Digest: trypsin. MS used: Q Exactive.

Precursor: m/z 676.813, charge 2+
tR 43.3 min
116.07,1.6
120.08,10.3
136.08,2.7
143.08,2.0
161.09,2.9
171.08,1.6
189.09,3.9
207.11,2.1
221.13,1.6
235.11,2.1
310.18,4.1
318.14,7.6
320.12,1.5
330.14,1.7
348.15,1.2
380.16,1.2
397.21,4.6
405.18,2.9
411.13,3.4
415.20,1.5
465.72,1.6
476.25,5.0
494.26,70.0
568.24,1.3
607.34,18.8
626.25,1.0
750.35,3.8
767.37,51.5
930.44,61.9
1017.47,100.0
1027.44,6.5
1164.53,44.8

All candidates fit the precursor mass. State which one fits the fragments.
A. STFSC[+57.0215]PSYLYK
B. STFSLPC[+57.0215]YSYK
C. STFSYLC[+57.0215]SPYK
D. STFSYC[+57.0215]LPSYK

The answer is D.

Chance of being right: 99%
Identified fragments: 1017.47 (y8), 494.26 (y4), 930.44 (y7), 767.37 (y6), 1164.53 (y9), 607.34 (y5), 120.08 (immonium F), 318.14 (b3-H2O), 476.25 (y4-H2O), 397.21 (y3), 310.18 (y2), 189.09 (b2), 750.35 (y6-NH3), 411.13 (internal SYC[+57.0215]), 161.09 (a2), 405.18 (b4-H2O), 136.08 (immonium Y), 235.11 (internal FS), 207.11 (internal FS-CO), 330.14 (internal PSY-H2O), 171.08 (b2-H2O), 465.72 (y7^2+), 568.24 (b5-H2O), 348.15 (internal PSY)